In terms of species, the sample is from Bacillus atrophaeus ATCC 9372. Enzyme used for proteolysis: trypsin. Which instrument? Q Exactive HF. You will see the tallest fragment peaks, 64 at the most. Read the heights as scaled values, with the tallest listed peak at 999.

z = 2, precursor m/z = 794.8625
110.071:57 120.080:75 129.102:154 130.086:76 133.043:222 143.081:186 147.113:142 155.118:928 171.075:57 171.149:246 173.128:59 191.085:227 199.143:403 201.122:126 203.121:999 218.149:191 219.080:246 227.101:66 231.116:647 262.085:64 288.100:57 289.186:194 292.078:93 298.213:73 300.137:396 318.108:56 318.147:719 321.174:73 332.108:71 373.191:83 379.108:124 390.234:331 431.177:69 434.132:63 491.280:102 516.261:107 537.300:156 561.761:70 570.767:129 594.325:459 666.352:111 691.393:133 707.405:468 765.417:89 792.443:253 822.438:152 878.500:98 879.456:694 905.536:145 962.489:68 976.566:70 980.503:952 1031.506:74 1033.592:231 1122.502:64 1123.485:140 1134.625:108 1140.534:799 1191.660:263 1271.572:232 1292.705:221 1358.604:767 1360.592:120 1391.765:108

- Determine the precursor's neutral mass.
  1587.710 Da = 2 × (m/z − 1.00728).

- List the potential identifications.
  VMSMC(cam)TGDLGFTAAK
Estimated confidence: very high

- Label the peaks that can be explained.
  203.121 a2; 980.503 y10; 1140.534 y11; 1358.604 y13; 318.147 b3; 879.456 y9; 231.116 b2; 707.405 y7; 594.325 y6; 300.137 b3-H2O; 390.234 y4; 219.080 internal MS; 1271.572 y12; 191.085 internal MS-CO; 133.043 immonium C(cam); 289.186 y3; 218.149 y2; 143.081 internal AA; 537.300 y5; 129.102 y1-H2O; 822.438 y8; 147.113 y1; 570.767 y11++; 201.122 y2-NH3; 379.108 internal SMC(cam); 292.078 internal MC(cam); 130.086 y1-NH3; 120.080 immonium F; 561.761 y11-H2O++; 431.177 b4-H2O; 962.489 y10-H2O; 262.085 internal C(cam)T; 434.132 internal C(cam)TGD
Looks chimeric with: VVVTGTGAITSIGLSSK, charge 2, m/z 795.46; its peaks: 199.143 b2; 298.213 b3; 321.174 y3; 491.280 y5; 691.393 y7; 792.443 y8; 976.566 y10; 1033.592 y11; 1191.660 y13; 1292.705 y14; 1391.765 y15